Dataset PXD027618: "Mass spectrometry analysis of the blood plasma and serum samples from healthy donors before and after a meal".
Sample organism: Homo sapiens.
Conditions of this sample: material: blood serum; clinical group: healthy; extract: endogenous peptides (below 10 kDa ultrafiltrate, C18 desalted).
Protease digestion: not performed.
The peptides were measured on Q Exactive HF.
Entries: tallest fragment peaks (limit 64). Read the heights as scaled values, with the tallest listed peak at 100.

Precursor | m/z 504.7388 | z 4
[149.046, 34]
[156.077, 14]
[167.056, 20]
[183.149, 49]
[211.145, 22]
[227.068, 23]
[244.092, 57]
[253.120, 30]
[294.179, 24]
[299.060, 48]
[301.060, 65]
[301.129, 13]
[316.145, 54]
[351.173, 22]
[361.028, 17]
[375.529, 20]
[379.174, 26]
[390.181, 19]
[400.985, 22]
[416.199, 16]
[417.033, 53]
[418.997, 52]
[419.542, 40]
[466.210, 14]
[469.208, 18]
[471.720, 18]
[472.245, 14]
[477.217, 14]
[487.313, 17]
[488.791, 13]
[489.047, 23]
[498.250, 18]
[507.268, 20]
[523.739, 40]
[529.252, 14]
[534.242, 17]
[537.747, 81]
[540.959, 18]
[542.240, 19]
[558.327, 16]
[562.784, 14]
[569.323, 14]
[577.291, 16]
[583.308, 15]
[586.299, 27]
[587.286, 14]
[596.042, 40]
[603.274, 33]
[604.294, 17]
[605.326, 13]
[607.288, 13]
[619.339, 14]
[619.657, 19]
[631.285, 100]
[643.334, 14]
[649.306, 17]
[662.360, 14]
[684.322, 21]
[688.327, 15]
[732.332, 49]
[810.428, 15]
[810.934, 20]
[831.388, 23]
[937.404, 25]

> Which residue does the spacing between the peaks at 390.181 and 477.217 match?
Difference 87.036, in line with serine (S) (residue mass 87.032).

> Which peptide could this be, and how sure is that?
DQLDHRGDHPLTPGSHYA
Confidence: 0.99

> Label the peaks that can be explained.
227.068: b2-NH3 | 244.092: b2 | 253.120: y2 | 316.145: y6^2 | 379.174: internal PGSH | 390.181: y3 | 466.210: internal DHRG | 469.208: b8^2 | 471.720: y9^2 | 477.217: y4 | 534.242: y5 | 537.747: b9^2 | 542.240: internal PGSHY | 631.285: y6 | 684.322: b12-H2O^2 | 732.332: y7 | 937.404: b8

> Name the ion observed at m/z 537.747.
Identity of m/z 537.747: b9^2 - the first 9 residues (DQLDHRGDH), charge 2+.

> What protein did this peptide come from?
Calcium release-activated calcium channel protein 1 (ORAI1, Q96D31), residues 284 to 301.

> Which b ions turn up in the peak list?
b2, b8 and b9.

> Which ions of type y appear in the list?
y2, y3, y4, y5, y6, y7 and y9.